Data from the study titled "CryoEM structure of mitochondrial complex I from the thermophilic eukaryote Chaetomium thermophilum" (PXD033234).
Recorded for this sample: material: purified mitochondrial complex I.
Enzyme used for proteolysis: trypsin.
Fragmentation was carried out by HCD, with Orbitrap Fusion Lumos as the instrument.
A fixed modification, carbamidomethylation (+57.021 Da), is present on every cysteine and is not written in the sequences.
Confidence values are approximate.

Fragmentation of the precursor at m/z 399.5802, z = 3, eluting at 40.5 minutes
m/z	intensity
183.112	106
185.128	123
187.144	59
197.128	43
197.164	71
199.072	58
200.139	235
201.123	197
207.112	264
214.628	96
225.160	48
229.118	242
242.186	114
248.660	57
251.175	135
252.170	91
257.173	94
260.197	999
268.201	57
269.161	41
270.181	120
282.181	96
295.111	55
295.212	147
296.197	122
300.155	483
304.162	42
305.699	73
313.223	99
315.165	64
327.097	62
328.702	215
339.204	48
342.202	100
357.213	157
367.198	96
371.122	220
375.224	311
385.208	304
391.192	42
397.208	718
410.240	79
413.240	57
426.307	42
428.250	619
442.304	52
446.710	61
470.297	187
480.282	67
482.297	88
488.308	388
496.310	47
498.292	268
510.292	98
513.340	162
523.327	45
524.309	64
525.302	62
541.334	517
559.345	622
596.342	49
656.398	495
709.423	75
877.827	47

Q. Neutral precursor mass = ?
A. From (m/z − 1.00728) × 3 we get 1195.719 Da.

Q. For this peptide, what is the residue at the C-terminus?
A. K, lysine.

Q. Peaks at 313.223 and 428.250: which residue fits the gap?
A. The gap comes to 115.027. The residue that fits is aspartate (D), residue mass 115.027.

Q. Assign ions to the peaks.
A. 260.197: y2; 375.224: y3; 488.308: y4; 559.345: y5; 656.398: y6; 328.702: y6(2+); 200.139: b2; 313.223: b3; 428.250: b4; 214.628: b4(2+); 541.334: b5; 709.423: b7; 242.186: y2-H2O; 357.213: y3-H2O; 470.297: y4-H2O; 183.112: b2-NH3; 295.212: b3-H2O; 296.197: b3-NH3; 410.240: b4-H2O; 523.327: b5-H2O; 524.309: b5-NH3; 513.340: a5; 185.128: int(AL); 201.123: int(LD-CO); 229.118: int(LD); 282.181: int(LPA); 300.155: int(ALD); 342.202: int(LDL); 397.208: int(DLPA); 413.240: int(ALDL); 510.292: int(PALDL)

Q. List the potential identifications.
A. AKLDLPALDLK
Confidence: 0.99
Other candidates: -

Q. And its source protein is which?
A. leucine--tRNA ligase (CTHT_0067600, G0SGU5, Chaetomium thermophilum), residues 43 to 53.

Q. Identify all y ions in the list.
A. y2, y3, y4, y5 and y6.